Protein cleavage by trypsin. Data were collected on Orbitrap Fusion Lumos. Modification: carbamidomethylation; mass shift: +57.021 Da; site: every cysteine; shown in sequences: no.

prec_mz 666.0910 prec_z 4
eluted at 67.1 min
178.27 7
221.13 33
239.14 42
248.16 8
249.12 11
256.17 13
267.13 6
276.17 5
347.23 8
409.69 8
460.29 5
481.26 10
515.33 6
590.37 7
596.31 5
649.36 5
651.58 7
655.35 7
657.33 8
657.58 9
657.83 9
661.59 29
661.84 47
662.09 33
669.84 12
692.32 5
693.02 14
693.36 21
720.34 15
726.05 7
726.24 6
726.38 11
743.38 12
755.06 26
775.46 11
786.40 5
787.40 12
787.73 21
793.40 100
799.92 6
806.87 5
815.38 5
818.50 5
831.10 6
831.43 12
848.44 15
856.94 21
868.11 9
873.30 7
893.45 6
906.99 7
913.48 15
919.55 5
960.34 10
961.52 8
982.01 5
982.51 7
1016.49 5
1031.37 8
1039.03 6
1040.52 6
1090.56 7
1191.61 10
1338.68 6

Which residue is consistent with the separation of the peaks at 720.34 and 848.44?
Here the gap is 128.10, a match for lysine (K) with its residue mass of 128.09.

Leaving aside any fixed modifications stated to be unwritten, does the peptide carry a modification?
Yes, as follows: acetylation on the N-terminus.

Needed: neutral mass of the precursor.
That works out to 2660.335 Da: (m/z − 1.00728) × 4.

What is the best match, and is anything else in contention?
[+42.0106]-QIDSVNHINLFFTELKEEDVTK
How sure: probable, 85%
Also possible: none

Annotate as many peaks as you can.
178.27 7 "?"
221.13 33 "int(FT-CO)"
239.14 42 "?"
248.16 8 "y2"
249.12 11 "int(FT)"
256.17 13 "a2"
267.13 6 "b2-NH3"
276.17 5 "?"
347.23 8 "y3"
409.69 8 "b7-H2O++"
460.29 5 "?"
481.26 10 "y8++"
515.33 6 "?"
590.37 7 "?"
596.31 5 "y10++"
649.36 5 "?"
651.58 7 "?"
655.35 7 "?"
657.33 8 "?"
657.58 9 "?"
657.83 9 "?"
661.59 29 "parent-H2O++++"
661.84 47 "parent-NH3++++"
662.09 33 "parent-NH3++++ iso1"
669.84 12 "y11++"
692.32 5 "?"
693.02 14 "y17+++"
693.36 21 "y17+++ iso1"
720.34 15 "y6"
726.05 7 "y18+++"
726.24 6 "?"
726.38 11 "y18+++ iso1"
743.38 12 "y12++"
755.06 26 "y19+++"
775.46 11 "?"
786.40 5 "b13++"
787.40 12 "?"
787.73 21 "?"
793.40 100 "y20+++"
799.92 6 "y13++"
806.87 5 "?"
815.38 5 "?"
818.50 5 "?"
831.10 6 "y21+++"
831.43 12 "y21+++ iso1"
848.44 15 "y7"
856.94 21 "y14++"
868.11 9 "?"
873.30 7 "?"
893.45 6 "?"
906.99 7 "?"
913.48 15 "y15++"
919.55 5 "?"
960.34 10 "?"
961.52 8 "y8"
982.01 5 "y16++"
982.51 7 "y16++ iso1"
1016.49 5 "?"
1031.37 8 "?"
1039.03 6 "y17++"
1040.52 6 "?"
1090.56 7 "y9"
1191.61 10 "y10"
1338.68 6 "y11"